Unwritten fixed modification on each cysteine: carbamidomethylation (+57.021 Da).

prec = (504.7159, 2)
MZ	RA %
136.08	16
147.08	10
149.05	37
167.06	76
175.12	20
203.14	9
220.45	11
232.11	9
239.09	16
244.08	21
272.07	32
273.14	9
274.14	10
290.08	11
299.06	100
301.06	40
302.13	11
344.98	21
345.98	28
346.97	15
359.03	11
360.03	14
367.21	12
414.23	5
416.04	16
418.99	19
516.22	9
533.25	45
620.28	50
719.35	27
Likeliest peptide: ECVSPCTR (confident)
Modified residues: only the fixed ones
Chemical formula: C38H65N13O15S2
Theoretical neutral mass: 1007.4165 Da
Mass error: +0.8 ppm
Explained intensity: 29%
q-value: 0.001
Organism: Equus caballus
Measured neutral mass: 1007.417 Da
Order taken from the database: E1-C2, P5-T7
Annotated peaks: y1 = 175.12; b2-H2O = 272.07; b2 = 290.08; y5-NH3 2+ = 302.13; y4-NH3 = 516.22; y4 = 533.25; y5 = 620.28; y6 = 719.35

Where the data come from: Species sampled: Equus caballus. Recorded for this sample: material: synovial fluid; health: osteochondrosis; extract: ProteoMiner low-abundance protein enrichment, on-bead tryptic digest. The digesting enzyme was trypsin. Source instrument: Q Exactive.